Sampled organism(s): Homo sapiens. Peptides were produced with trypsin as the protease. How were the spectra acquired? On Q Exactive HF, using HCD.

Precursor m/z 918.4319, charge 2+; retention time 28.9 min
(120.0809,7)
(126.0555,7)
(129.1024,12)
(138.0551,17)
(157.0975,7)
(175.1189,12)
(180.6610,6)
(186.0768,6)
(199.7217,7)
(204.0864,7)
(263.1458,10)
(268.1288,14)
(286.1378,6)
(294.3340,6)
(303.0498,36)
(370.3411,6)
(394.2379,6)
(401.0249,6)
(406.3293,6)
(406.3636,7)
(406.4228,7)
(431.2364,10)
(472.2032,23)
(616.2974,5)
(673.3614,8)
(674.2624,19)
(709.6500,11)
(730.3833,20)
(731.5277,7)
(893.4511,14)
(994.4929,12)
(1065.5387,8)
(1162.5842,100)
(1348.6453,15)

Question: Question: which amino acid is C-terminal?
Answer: R = arginine.

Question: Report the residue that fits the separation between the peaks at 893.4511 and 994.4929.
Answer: The distance between the peaks is 101.0418, which fits the residue mass of threonine (T), 101.0477.

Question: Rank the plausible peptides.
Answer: SDPSTGEPATYGELQQR, very strong, 99%

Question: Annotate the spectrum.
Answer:
175.1189: y1
268.1288: internal PST-H2O
286.1378: internal PST
431.2364: y3
472.2032: internal PSTGE
673.3614: y5
674.2624: b7
730.3833: y6
893.4511: y7
994.4929: y8
1065.5387: y9
1162.5842: y10
1348.6453: y12

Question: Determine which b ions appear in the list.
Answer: b7.

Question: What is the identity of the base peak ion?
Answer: That's y10 at m/z 1162.5842, in other words the last 10 residues (PATYGELQQR), charge 1+.